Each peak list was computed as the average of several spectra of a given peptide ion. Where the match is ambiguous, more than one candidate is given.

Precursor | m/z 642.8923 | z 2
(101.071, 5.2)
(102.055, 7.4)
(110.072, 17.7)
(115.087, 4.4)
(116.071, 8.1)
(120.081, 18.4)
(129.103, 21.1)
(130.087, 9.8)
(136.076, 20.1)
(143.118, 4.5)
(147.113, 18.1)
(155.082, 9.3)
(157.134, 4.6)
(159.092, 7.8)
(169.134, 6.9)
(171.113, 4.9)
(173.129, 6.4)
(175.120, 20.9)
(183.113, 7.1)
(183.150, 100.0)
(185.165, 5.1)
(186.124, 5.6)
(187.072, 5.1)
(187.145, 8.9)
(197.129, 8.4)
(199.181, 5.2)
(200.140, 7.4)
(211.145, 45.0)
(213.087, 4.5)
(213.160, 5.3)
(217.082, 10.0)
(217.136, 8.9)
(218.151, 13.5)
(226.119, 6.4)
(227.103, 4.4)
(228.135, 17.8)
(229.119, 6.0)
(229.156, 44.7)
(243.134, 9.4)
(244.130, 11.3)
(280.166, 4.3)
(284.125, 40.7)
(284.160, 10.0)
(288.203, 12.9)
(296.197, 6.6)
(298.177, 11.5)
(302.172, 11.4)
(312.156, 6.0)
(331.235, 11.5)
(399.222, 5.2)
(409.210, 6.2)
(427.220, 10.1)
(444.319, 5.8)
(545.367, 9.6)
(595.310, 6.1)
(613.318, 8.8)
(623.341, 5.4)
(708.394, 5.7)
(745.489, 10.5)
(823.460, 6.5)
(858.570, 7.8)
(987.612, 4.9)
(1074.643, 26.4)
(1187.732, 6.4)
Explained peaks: 147.11 = y1, 218.15 = y2, 331.24 = y3, 444.32 = y4, 545.37 = y5, 745.49 = y7, 858.57 = y8, 987.61 = y9, 1074.64 = y10, 1187.73 = y11, 211.15 = b2, 298.18 = b3, 427.22 = b4, 129.10 = y1-H2O, 130.09 = y1-NH3, 200.14 = y2-H2O, 280.17 = b3-H2O, 409.21 = b4-H2O, 623.34 = b6-H2O, 823.46 = b8-H2O, 183.15 = a2, 399.22 = a4, 217.08 = internal SE, 243.13 = internal EL, 284.16 = internal TVT-H2O, 302.17 = internal TVT, 102.06 = Imm-E
Call: PLSELTVTILAK (confidence 99%)
Modifications: none; Molecular formula: C59H105N13O18; Calculated mass: 1283.7701 Da; Bonds covered: 10 of 11; Protein's organism: Escherichia coli; Residues the ladder does not order: T6-V7

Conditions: Sample from Escherichia coli. The fragmentation method was HCD.